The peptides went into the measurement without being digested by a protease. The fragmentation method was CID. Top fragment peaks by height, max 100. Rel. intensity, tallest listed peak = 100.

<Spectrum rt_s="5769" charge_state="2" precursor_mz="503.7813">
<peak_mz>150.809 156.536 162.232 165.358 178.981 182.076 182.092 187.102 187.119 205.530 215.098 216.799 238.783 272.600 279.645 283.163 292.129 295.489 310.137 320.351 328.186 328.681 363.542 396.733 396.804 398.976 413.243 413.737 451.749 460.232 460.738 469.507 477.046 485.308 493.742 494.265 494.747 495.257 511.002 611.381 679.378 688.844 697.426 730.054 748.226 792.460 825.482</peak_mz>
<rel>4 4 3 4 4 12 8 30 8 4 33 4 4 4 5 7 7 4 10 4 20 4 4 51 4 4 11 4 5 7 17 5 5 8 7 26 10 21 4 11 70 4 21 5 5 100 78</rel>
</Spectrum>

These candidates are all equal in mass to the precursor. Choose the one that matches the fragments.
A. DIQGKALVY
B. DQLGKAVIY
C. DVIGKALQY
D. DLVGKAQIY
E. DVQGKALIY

Candidate C. Matches among the b and y ions: 2 for A, 2 for B, 9 for C, 5 for D and 4 for E.

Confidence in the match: 0.99
Fragment matches: {"292.129": "y2-H2O", "310.137": "y2", "328.186": "b3", "396.733": "y7++", "413.243": "b8++", "494.265": "y4", "679.378": "y6", "697.426": "b7", "792.460": "y7", "825.482": "b8"}